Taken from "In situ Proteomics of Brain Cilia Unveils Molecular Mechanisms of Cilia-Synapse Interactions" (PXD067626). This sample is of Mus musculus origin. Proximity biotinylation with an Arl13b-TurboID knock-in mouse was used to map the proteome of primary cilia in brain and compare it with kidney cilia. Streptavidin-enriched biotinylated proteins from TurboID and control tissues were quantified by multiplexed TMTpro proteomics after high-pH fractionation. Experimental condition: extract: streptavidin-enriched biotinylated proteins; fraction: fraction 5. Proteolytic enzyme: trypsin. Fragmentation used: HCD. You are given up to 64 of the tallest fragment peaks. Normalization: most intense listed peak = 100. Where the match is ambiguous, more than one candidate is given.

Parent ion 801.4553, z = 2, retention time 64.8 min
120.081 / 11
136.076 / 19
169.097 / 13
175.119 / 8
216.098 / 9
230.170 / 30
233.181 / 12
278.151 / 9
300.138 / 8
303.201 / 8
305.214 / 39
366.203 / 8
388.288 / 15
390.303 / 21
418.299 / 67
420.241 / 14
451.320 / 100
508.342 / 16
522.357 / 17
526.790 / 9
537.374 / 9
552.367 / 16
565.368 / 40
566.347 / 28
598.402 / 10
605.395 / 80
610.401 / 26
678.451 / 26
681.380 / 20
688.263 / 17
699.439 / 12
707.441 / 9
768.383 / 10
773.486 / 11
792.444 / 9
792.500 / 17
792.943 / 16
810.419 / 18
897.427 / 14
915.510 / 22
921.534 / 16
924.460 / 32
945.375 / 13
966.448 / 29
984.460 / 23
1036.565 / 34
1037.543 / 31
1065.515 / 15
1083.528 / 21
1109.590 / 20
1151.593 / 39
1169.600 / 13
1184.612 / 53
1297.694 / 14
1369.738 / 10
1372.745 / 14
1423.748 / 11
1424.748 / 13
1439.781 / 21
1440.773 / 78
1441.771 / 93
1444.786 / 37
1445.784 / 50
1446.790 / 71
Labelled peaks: 451.320 y1+; 566.347 y2+; 681.380 y3+; 810.419 y4+; 924.460 y5+; 1037.543 y6+; 1184.612 y7+; 418.299 b1+; 565.368 b2+; 678.451 b3+; 792.500 b4+; 921.534 b5+; 1036.565 b6+; 1151.593 b7+; 390.303 a1+; 537.374 a2+; 792.444 prec-H2O++; 792.943 prec-NH3++; 120.081 F immonium; 305.214 tag ion
Assignment: [+304.2071]-LFLNEDDK[+304.2071]
Confidence in the match: 99%
Monoisotopic mass: 1600.8958 Da; Error: +0.2 ppm; Bonds covered: 7 of 7; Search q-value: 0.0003; Protein match: Glutaminase kidney isoform, mitochondrial (Gls, D3Z7P3); Position in protein: 326-333; Protein's organism: Mus musculus; Measured neutral mass: 1600.896 Da; Order taken from the database: none